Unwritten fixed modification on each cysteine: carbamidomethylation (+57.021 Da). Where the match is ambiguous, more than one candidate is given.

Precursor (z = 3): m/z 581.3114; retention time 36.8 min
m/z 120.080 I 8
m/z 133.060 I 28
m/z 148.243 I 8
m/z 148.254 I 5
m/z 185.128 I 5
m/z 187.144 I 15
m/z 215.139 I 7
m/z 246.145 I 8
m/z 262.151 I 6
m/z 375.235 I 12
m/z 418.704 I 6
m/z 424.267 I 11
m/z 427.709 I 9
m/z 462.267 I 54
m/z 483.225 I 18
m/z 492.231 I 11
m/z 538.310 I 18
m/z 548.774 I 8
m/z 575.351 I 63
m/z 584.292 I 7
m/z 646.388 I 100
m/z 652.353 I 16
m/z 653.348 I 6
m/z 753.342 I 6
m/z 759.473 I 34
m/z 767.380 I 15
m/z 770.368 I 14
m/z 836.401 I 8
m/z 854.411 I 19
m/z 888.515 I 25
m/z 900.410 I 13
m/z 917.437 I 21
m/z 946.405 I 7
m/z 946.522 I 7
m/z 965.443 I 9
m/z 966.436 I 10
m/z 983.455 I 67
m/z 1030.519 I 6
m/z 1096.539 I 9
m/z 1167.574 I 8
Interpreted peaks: y4+ 575.351; y5+ 646.388; y6+ 759.473; b10+ 983.455; b11+ 1096.539; b12+ 1167.574; b10-H2O+ 965.443; b10-NH3+ 966.436; internal IA 185.128
Best hit: [+42.0106]-MASPQGGQIAIAMRLR
Estimated probability: 60%
Other candidates: something else (40%)
Precursor neutral mass: 1740.912 Da

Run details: Peptides were generated by digestion with trypsin. Instrument | Orbitrap Eclipse.